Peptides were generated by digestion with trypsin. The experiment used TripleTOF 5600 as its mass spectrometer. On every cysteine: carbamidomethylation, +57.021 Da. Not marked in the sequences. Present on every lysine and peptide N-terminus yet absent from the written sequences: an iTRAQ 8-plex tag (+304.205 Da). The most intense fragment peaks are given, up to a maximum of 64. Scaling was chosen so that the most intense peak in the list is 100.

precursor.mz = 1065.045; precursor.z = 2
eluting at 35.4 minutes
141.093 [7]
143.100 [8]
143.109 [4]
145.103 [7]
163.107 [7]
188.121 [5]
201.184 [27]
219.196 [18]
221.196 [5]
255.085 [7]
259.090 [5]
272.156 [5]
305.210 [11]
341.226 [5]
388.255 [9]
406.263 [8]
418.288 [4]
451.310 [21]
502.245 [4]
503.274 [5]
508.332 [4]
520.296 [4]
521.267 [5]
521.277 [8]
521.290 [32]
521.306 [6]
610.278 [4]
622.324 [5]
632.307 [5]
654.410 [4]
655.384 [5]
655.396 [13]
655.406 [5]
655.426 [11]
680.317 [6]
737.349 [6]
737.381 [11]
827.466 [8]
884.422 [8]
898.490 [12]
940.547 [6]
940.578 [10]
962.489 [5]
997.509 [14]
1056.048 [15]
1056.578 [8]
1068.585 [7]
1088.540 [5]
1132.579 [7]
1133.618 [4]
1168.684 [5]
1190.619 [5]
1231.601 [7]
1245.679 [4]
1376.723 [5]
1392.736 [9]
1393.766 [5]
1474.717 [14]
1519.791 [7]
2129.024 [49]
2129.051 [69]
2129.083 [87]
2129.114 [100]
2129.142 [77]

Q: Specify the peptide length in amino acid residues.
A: Its length is 14 residues.

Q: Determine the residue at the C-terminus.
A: Lysine, symbol K.

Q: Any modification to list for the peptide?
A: Yes, list deamidation on N2.

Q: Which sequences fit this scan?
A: TN[Deamidated]TDFLAYAGDGFK (99%)

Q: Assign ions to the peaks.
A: 305.210 cleaved tag, 406.263 b(1)+, 451.310 y(1)+, 503.274 b(2)-H2O+, 521.290 b(2)+, 622.324 b(3)+, 655.406 y(3)+, 737.349 b(4)+, 827.466 y(5)+, 884.422 b(5)+, 898.490 y(6)+, 997.509 b(6)+, 1056.048 prec-H2O++, 1056.578 prec-NH3++, 1068.585 b(7)+, 1132.579 y(8)+, 1231.601 b(8)+, 1245.679 y(9)+, 1392.736 y(10)+, 1474.717 b(11)+, 2129.083 prec+

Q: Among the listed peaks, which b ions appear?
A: b1, b2, b3, b4, b5, b6, b7, b8 and b11.

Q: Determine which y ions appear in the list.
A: y1, y3, y5, y6, y8, y9 and y10.